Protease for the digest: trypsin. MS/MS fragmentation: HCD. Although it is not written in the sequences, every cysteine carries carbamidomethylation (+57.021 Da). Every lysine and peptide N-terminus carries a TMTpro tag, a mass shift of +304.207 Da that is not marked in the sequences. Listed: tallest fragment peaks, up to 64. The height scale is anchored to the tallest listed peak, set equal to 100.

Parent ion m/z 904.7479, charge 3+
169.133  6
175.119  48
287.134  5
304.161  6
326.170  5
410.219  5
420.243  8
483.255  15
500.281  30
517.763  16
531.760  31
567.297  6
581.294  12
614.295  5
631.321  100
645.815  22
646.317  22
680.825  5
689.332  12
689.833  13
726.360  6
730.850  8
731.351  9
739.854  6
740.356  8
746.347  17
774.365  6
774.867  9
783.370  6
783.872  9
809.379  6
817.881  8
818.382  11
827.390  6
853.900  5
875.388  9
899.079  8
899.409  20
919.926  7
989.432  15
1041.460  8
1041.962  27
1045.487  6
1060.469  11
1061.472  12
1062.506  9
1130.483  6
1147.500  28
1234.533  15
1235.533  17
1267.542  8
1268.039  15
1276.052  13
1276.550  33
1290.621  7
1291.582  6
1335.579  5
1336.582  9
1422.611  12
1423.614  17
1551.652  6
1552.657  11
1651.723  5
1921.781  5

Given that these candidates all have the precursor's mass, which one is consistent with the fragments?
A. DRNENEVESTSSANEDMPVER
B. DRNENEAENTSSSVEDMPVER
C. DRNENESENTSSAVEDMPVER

Choose A, DRNENEVESTSSANEDMPVER. Series b and y, matched ions: 24 for A, 15 for B and 12 for C.

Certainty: 0.99
Peaks accounted for: 175.119 (y1+), 304.161 (y2+), 500.281 (y4+), 631.321 (y5+), 746.347 (y6+), 875.388 (y7+), 989.432 (y8+), 1060.469 (y9+), 1147.500 (y10+), 1234.533 (y11+), 1335.579 (y12+), 1422.611 (y13+), 1551.652 (y14+), 420.243 (b1+), 410.219 (b4++), 1062.506 (b6+), 531.760 (b6++), 581.294 (b7++), 1290.621 (b8+), 645.815 (b8++), 689.332 (b9++), 739.854 (b10++), 783.370 (b11++), 1041.460 (b16++), 287.134 (y2-NH3+), 483.255 (y4-NH3+), 614.295 (y5-NH3+), 1130.483 (y10-NH3+), 1045.487 (b6-NH3+), 730.850 (b10-H2O++), 774.365 (b11-H2O++), 817.881 (b12-H2O++), 899.079 (precursor-NH3+++), 326.170 (PVE internal), 646.317 (b8++ 13C), 689.833 (b9++ 13C), 731.351 (b10-H2O++ 13C), 740.356 (b10++ 13C), 774.867 (b11-H2O++ 13C), 783.872 (b11++ 13C), 818.382 (b12-H2O++ 13C), 899.409 (precursor-NH3+++ 13C), 1061.472 (y9+ 13C), 1235.533 (y11+ 13C), 1423.614 (y13+ 13C), 1552.657 (y14+ 13C)